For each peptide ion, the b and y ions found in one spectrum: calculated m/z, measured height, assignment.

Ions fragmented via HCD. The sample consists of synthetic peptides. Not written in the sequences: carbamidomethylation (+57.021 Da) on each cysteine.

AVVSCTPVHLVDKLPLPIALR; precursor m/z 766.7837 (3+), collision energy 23
171.113 (48) "b2"
175.119 (2) "y1"
270.181 (22) "b3"
285.192 (2) "y5^2+"
357.213 (11) "b4"
390.261 (8) "y7^2+"
446.803 (7) "y8^2+"
510.850 (7) "y9^2+"
517.244 (3) "b5"
568.364 (2) "y10^2+"
569.377 (15) "y5"
582.316 (1) "b11^2+"
618.292 (4) "b6"
674.440 (2) "y12^2+"
682.461 (2) "y6"
703.877 (10) "b13^2+"
742.969 (4) "y13^2+"
760.419 (79) "b14^2+"
779.514 (100) "y7"
808.945 (2) "b15^2+"
841.030 (32) "y15^2+"
865.487 (7) "b16^2+"
891.554 (25) "y16^2+"
971.569 (30) "y17^2+"
1006.074 (2) "b19^2+"
1015.085 (90) "y18^2+"
1020.693 (2) "y9"
1064.619 (55) "y19^2+"
1135.720 (3) "y10"
1163.624 (4) "b11"
1278.651 (3) "b12"
1406.746 (2) "b13"

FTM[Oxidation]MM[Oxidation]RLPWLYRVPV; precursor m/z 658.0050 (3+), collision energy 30
118.086 (38) "y1"
215.139 (100) "y2"
249.123 (27) "b2"
396.159 (8) "b3"
415.672 (18) "b6^2+"
470.309 (11) "y4"
515.298 (15) "y8^2+"
633.372 (43) "y5"
723.408 (30) "y11^2+"
746.456 (41) "y6"
788.928 (43) "y12^2+"
862.446 (52) "y13^2+"
879.438 (12) "b13^2+"
912.970 (16) "y14^2+"
932.535 (21) "y7"
943.420 (13) "b7"
1029.588 (44) "y8"

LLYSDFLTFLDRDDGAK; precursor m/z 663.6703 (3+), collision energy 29
147.113 (4) "y1"
227.175 (21) "b2"
275.171 (9) "y3"
390.198 (4) "y4"
569.280 (3) "y10^2+"
625.822 (2) "y11^2+"
661.326 (5) "y6"
699.357 (13) "y12^2+"
756.870 (11) "y13^2+"
776.353 (2) "y7"
800.386 (33) "y14^2+"
881.918 (100) "y15^2+"
889.437 (4) "y8"
938.460 (12) "y16^2+"
1036.506 (5) "y9"
1137.553 (9) "y10"
1250.638 (3) "y11"

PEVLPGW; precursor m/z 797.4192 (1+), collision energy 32
205.097 (7) "y1"
227.103 (45) "b2"
262.119 (12) "y2"
326.171 (100) "b3"
359.171 (70) "y3"
439.255 (21) "b4"
472.255 (13) "y4"

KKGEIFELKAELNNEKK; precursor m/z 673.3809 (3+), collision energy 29
129.102 (83) "b2^2+"
147.113 (12) "y1"
257.197 (12) "b2"
275.208 (14) "y2"
404.250 (2) "y3"
416.732 (3) "b7^2+"
443.261 (3) "b4"
473.254 (6) "y8^2+"
518.293 (3) "y4"
537.301 (16) "y9^2+"
556.345 (5) "b5"
572.840 (9) "b10^2+"
593.843 (15) "y10^2+"
632.336 (8) "y5"
637.361 (7) "b11^2+"
658.364 (3) "y11^2+"
693.903 (4) "b12^2+"
703.414 (4) "b6"
731.899 (7) "y12^2+"
745.420 (13) "y6"
750.925 (2) "b13^2+"
788.441 (5) "y13^2+"
807.946 (3) "b14^2+"
832.456 (15) "b7"
852.962 (2) "y14^2+"
872.467 (20) "b15^2+"
874.463 (17) "y7"
881.473 (52) "y15^2+"
936.515 (12) "b16^2+"
945.500 (100) "y8"
1073.595 (12) "y9"
1186.679 (4) "y10"

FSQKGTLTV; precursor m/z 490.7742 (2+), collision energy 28
118.086 (51) "y1"
219.134 (100) "y2"
235.108 (23) "b2"
325.169 (2) "b6^2+"
332.218 (2) "y3"
363.166 (5) "b3"
381.711 (5) "b7^2+"
417.240 (2) "y8^2+"
432.235 (20) "b8^2+"
490.287 (1) "y5"
491.261 (7) "b4"
548.283 (3) "b5"
618.382 (12) "y6"
649.330 (18) "b6"
746.441 (15) "y7"
762.414 (45) "b7"
833.473 (24) "y8"
863.462 (17) "b8"

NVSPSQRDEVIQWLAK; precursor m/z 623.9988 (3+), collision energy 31
147.113 (6) "y1"
214.119 (28) "b2"
218.150 (9) "y2"
301.151 (6) "b3"
331.234 (4) "y3"
517.313 (5) "y4"
645.372 (4) "y5"
693.380 (1) "y11^2+"
736.896 (3) "y12^2+"
758.456 (3) "y6"
785.423 (44) "y13^2+"
828.939 (100) "y14^2+"
857.524 (1) "y7"
878.473 (3) "y15^2+"

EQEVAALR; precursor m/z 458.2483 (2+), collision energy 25
175.119 (9) "y1"
215.642 (1) "y4^2+"
258.108 (10) "b2"
265.176 (1) "y5^2+"
288.203 (15) "y2"
329.698 (1) "y6^2+"
359.240 (36) "y3"
387.151 (4) "b3"
393.727 (2) "y7^2+"
430.277 (100) "y4"
529.346 (37) "y5"
658.388 (61) "y6"

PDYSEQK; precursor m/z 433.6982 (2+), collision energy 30
147.113 (31) "y1"
213.087 (63) "b2"
275.171 (28) "y2"
376.150 (17) "b3"
404.214 (9) "y3"
463.182 (7) "b4"
491.246 (27) "y4"
592.225 (7) "b5"
654.309 (62) "y5"
769.336 (100) "y6"

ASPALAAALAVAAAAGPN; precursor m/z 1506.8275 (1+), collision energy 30
256.129 (3) "b3"
327.166 (5) "b4"
358.172 (9) "y4"
429.209 (4) "y5"
440.250 (16) "b5"
500.246 (3) "y6"
511.287 (28) "b6"
571.283 (4) "y7"
582.325 (48) "b7"
653.362 (76) "b8"
766.446 (95) "b9"
837.483 (100) "b10"
936.551 (45) "b11"
1007.588 (26) "b12"
1078.625 (11) "b13"

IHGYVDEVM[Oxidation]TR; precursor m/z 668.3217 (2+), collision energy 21
251.150 (69) "b2"
276.167 (1) "y2"
308.172 (9) "b3"
423.202 (2) "y3"
471.235 (11) "b4"
522.270 (4) "y4"
570.303 (9) "b5"
611.780 (63) "y10^2+"
651.313 (26) "y5"
685.330 (8) "b6"
766.340 (12) "y6"
814.373 (4) "b7"
865.408 (15) "y7"
913.441 (3) "b8"
1028.472 (9) "y8"
1085.493 (100) "y9"

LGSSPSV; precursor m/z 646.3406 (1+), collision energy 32
171.113 (5) "b2"
205.118 (10) "y2"
258.145 (2) "b3"
302.171 (100) "y3"
345.177 (4) "b4"
389.203 (11) "y4"
442.230 (2) "b5"
529.262 (4) "b6"

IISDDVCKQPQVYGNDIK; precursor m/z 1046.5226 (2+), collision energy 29
147.113 (10) "y1"
227.175 (15) "b2"
260.197 (29) "y2"
375.224 (5) "y3"
489.267 (5) "y4"
544.261 (12) "b5"
546.288 (27) "y5"
643.330 (12) "b6"
709.352 (37) "y6"
725.361 (5) "y12^2+"
774.896 (7) "y13^2+"
803.360 (5) "b7"
808.420 (12) "y7"
832.409 (10) "y14^2+"
889.923 (2) "y15^2+"
916.928 (5) "b16^2+"
931.455 (10) "b8"
933.439 (29) "y16^2+"
936.479 (2) "y8"
989.981 (7) "y17^2+"
1033.531 (100) "y9"
1059.514 (51) "b9"
1161.590 (15) "y10"
1284.625 (5) "b11"
1289.685 (15) "y11"
1383.694 (10) "b12"
1449.715 (20) "y12"
1546.757 (5) "b13"
1548.784 (5) "y13"
1832.848 (10) "b16"
1865.870 (5) "y16"

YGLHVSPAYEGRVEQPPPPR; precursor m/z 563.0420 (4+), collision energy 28
175.119 (4) "y1"
233.642 (11) "y4^2+"
272.172 (2) "y2"
282.169 (83) "y5^2+"
329.171 (6) "b6^2+"
369.224 (30) "y3"
377.698 (17) "b7^2+"
413.216 (17) "b8^2+"
466.277 (72) "y4"
471.235 (13) "b4"
494.748 (4) "b9^2+"
531.611 (11) "y14^3+"
566.815 (64) "y10^2+"
570.303 (40) "b5"
631.336 (98) "y11^2+"
639.331 (13) "y17^3+"
657.336 (36) "b6"
665.831 (11) "b12^2+"
696.032 (2) "y19^3+"
712.868 (100) "y12^2+"
715.365 (2) "b13^2+"
748.386 (21) "y13^2+"
779.886 (47) "b14^2+"
796.913 (13) "y14^2+"
825.425 (66) "b8"
840.429 (2) "y15^2+"
843.915 (92) "b15^2+"
988.489 (13) "b9"
1117.531 (6) "b10"